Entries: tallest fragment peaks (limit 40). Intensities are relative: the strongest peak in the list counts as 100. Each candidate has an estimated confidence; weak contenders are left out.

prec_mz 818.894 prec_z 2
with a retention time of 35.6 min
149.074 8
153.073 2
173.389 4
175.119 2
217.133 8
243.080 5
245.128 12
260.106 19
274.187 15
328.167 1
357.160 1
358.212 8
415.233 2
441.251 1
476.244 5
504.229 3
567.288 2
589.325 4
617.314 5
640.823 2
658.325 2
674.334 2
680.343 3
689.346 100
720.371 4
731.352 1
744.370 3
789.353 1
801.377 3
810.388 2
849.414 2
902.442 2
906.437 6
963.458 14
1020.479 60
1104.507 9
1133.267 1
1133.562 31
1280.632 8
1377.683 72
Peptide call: MQPFLGGGEMISDVR - secure
PTMs: none
Formula: C70H113N19O22S2
Backbone bonds with an ion: 12 of 14
Protein: Cysteine desulfurase (sufS, A0A0D8FY97)
Precursor neutral mass: 1635.773 Da
Order not fixed by the main ion series: M1-Q2, S12-D13
Annotation:
149.074 8 [none]
153.073 2 [none]
173.389 4 [none]
175.119 2 [y1]
217.133 8 [PF-CO internal]
243.080 5 [b2-NH3]
245.128 12 [PF internal]
260.106 19 [b2]
274.187 15 [y2]
328.167 1 [none]
357.160 1 [b3]
358.212 8 [PFL internal]
415.233 2 [PFLG internal]
441.251 1 [none]
476.244 5 [y4]
504.229 3 [b4]
567.288 2 [y11++]
589.325 4 [y5]
617.314 5 [b5]
640.823 2 [y12++]
658.325 2 [none]
674.334 2 [b6]
680.343 3 [y13-H2O++]
689.346 100 [y13++]
720.371 4 [y6]
731.352 1 [b7]
744.370 3 [y14-H2O++]
789.353 1 [none]
801.377 3 [none]
810.388 2 [p-NH3++]
849.414 2 [y7]
902.442 2 [none]
906.437 6 [y8]
963.458 14 [y9]
1020.479 60 [y10]
1104.507 9 [none]
1133.267 1 [none]
1133.562 31 [y11]
1280.632 8 [y12]
1377.683 72 [y13]

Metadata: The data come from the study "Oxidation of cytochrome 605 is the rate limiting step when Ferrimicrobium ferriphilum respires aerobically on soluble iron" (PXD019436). The biological source of the sample is Ferrimicrobium acidiphilum DSM 19497. The digesting enzyme was trypsin. Acquisition details: instrument Orbitrap Fusion, fragmentation HCD.